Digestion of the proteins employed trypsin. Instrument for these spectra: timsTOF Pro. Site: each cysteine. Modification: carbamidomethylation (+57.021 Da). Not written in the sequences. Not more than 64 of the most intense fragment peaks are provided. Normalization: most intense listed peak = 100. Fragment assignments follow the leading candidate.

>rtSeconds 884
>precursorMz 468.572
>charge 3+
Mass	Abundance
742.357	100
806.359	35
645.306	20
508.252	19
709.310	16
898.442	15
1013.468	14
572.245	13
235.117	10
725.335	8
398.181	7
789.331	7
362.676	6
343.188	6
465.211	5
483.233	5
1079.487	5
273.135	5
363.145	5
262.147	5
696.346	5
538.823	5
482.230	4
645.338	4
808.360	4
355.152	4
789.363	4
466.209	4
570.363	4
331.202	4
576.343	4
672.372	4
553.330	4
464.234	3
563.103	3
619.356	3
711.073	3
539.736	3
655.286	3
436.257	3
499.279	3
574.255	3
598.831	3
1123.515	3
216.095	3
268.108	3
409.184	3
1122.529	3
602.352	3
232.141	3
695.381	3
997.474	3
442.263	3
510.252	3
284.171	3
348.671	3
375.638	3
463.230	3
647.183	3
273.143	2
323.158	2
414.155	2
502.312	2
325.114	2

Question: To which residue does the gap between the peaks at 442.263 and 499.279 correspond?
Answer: The gap amounts to 57.016; the matching residue is glycine (G) at residue mass 57.021.

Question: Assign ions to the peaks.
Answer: 262.147: y2; 409.184: y3; 572.245: y4; 709.310: y5; 355.152: y5^2+; 806.359: y6; 442.263: b4; 499.279: b5; 645.306: y5-64; 323.158: y5-64^2+; 742.357: y6-64; 789.331: y6-17; 898.442: y8-64; 1013.468: y9-64

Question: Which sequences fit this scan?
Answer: KVVDGVPHYM(ox)SR
Match confidence: high

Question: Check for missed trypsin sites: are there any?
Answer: 1 in total, after K1.